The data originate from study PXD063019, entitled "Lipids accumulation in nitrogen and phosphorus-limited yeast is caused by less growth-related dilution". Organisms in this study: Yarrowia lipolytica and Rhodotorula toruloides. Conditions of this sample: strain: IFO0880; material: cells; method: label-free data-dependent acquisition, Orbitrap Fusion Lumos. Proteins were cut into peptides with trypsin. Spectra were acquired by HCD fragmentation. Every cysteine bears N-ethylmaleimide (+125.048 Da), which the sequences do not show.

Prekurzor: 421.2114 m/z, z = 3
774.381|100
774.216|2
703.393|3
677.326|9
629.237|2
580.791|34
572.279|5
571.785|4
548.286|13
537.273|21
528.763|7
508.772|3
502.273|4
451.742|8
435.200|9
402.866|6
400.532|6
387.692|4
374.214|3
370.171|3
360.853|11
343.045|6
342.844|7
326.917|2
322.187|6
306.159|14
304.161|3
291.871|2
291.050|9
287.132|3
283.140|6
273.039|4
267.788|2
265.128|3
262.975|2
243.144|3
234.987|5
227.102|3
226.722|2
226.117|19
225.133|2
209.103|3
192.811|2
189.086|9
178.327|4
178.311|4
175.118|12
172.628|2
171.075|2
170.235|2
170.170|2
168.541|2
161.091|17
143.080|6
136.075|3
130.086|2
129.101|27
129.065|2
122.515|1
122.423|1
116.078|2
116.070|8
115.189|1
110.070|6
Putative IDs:
1. TSGNKPELMER 99%
Elemental formula: C51H88N16O19S | Observed mass: 1260.612 Da
Fragment assignments: y6 (774.381); y10^2+ (580.791); y9^2+ (537.273); a2 (161.091); y4 (548.286); y1 (175.118); y3 (435.200); y5 (677.326); b2 (189.086); y7^2+ (451.742); y9-NH3^2+ (528.763); y10-NH3^2+ (572.279); y6^2+ (387.692); y10-H2O^2+ (571.785); internal NK (243.144); y2 (304.161); internal PE (227.102); y3-H2O^2+ (209.103); y2-NH3 (287.132); b2-H2O (171.075)